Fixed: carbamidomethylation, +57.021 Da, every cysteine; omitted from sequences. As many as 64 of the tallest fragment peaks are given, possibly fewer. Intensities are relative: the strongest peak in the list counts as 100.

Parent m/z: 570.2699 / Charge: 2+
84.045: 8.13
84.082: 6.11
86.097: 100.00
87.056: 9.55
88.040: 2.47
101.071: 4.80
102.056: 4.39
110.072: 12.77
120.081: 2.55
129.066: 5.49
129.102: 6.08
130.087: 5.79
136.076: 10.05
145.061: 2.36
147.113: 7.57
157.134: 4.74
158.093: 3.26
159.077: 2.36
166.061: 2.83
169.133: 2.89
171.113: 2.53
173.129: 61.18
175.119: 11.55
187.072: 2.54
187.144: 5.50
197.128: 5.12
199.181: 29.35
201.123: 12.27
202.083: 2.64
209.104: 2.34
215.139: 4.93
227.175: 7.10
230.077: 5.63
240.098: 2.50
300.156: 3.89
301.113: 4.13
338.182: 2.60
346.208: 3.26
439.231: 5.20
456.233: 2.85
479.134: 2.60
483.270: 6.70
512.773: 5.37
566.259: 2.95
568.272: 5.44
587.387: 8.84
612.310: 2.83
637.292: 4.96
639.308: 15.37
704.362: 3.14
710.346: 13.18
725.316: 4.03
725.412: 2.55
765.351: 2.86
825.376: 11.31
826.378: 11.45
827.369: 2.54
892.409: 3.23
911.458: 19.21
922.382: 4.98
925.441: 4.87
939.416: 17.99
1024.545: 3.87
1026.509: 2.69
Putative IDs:
#1 SLNDAAETYR 0.99
Modifications: none
Chemical formula: C47H74N14O19
Calculated mass: 1138.5255 Da
Mass error: -0.2 ppm
Intensity explained: 60%
Observed mass: 1138.525 Da
Order taken from the database: S1-L2
Interpreted peaks: 86.097 imm. L/I, 173.129 a2, 939.416 y8, 639.308 y5, 710.346 y6, 201.123 b2, 175.119 y1, 826.378 y7 isotope, 825.376 y7, 136.076 imm. Y, 87.056 imm. N, 84.045 imm. E-H2O, 230.077 int. ND, 568.272 y4, 439.231 y3, 922.382 y8-NH3, 102.056 imm. E, 301.113 int. NDA, 158.093 y1-NH3, 202.083 int. ND-CO, 338.182 y2, 187.072 int. DA, 88.040 imm. D, 159.077 int. DA-CO

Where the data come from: The proteins had been digested by trypsin. The fragmentation method was HCD.